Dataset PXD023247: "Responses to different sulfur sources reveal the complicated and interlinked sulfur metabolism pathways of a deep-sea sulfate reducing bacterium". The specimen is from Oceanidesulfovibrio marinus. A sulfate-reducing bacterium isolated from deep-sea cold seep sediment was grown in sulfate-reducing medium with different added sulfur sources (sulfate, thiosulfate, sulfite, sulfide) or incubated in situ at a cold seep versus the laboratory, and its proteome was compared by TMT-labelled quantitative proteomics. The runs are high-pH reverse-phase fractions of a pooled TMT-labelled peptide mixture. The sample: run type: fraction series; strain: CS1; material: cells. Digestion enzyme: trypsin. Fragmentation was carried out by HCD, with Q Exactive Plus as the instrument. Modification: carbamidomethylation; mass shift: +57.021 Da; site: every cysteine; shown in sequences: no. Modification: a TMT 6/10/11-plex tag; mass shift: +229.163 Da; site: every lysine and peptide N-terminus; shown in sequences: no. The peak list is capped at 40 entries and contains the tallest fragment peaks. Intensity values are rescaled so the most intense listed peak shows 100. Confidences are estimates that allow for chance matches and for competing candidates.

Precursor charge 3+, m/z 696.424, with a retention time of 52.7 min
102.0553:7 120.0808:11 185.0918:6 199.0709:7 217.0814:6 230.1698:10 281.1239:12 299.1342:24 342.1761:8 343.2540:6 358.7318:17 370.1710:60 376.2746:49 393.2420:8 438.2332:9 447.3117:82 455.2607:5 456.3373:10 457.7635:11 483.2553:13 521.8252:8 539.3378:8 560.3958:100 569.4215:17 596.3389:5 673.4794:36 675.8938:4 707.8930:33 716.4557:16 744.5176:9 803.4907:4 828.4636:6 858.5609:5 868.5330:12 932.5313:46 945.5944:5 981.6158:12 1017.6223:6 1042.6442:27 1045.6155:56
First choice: IILM[Oxidation]SEIPSNAILAK
Certainty: 99%
Elemental formula: C89[13C]8H169N19[15N]2O26S
Calculated mass: 2086.2477 Da
Intensity explained: 85%
Bonds covered: 14 of 14
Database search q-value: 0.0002
Protein: Phosphoenolpyruvate synthase (DQK91_06945, A0A6P1ZK04)
Taxon: Oceanidesulfovibrio marinus
Order not shown by the fragments: none
Assignments:
* 102.0553 = immonium E
* 185.0918 = internal-PS
* 199.0709 = internal-SE-H2O
* 217.0814 = internal-SE
* 230.1698 = intact tag
* 281.1239 = internal-PSN-H2O
* 299.1342 = internal-PSN
* 343.2540 = b1
* 370.1710 = internal-PSNA
* 376.2746 = y1
* 447.3117 = y2
* 456.3373 = b2
* 483.2553 = internal-PSNAI
* 521.8252 = y8 2+
* 560.3958 = y3
* 569.4215 = b3
* 596.3389 = internal-PSNAIL
* 673.4794 = y4
* 716.4557 = b4
* 744.5176 = y5
* 803.4907 = b5
* 858.5609 = y6
* 868.5330 = b6-CH4SO
* 932.5313 = b6
* 945.5944 = y7
* 981.6158 = b7-CH4SO
* 1017.6223 = a7
* 1042.6442 = y8
* 1045.6155 = b7